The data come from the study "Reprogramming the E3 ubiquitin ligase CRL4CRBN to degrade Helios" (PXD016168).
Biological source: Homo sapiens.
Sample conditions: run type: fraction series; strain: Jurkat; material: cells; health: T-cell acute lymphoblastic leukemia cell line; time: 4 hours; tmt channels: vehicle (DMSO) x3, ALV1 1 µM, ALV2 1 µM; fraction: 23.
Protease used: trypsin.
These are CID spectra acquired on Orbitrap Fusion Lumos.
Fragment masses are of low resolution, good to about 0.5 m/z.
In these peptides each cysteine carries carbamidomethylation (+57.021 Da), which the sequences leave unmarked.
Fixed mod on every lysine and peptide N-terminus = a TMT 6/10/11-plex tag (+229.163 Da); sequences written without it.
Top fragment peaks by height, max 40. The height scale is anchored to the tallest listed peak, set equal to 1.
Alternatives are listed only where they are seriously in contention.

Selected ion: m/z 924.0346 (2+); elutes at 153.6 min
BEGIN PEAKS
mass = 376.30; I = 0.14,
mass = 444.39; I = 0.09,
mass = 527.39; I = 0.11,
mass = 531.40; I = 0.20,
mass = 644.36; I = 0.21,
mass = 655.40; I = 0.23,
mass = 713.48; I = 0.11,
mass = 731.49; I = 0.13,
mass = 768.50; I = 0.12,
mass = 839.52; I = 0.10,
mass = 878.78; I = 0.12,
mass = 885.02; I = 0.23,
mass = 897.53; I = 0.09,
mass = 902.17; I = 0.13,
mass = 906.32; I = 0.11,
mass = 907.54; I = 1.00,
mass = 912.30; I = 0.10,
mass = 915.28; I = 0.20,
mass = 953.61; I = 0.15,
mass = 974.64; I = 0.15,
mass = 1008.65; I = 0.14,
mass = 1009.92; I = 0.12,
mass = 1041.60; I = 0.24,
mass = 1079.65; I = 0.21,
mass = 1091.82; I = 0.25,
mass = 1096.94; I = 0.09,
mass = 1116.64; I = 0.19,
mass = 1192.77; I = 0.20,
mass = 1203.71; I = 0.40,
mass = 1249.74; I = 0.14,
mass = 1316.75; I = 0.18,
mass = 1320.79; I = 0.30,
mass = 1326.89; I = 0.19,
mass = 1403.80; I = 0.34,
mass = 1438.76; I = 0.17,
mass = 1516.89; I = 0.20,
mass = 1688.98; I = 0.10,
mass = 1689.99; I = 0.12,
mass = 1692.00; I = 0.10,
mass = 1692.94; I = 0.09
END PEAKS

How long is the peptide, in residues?
16 amino acid residues.

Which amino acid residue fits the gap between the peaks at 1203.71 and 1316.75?
The match is leucine or isoleucine (L/I): gap 113.04, residue mass 113.08.

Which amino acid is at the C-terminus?
Arginine (R)

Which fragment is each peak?
y5	527.39
y7	655.40
y8	768.50
y9	839.52
y10	953.61
y11	1116.64
y12	1203.71
y13	1316.75
y14	1403.80
y15	1516.89
b2	444.39
b3	531.40
b4	644.36
b5	731.49
b7	1008.65
b8	1079.65
b9	1192.77
b10	1249.74
b11	1320.79
b5-H2O	713.48
prec-H2O²⁺	915.28

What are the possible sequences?
TLSLSYNALGAPALAR - 99%

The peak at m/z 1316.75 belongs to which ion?
The peak at m/z 1316.75 is the ion y13, which here means the last 13 residues (LSYNALGAPALAR), charge 1+.

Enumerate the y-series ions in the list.
y5, y7, y8, y9, y10, y11, y12, y13, y14 and y15.

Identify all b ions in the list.
b2, b3, b4, b5, b7, b8, b9, b10 and b11.

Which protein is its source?
Tonsoku-like protein (TONSL, Q96HA7), residues 1193 to 1208.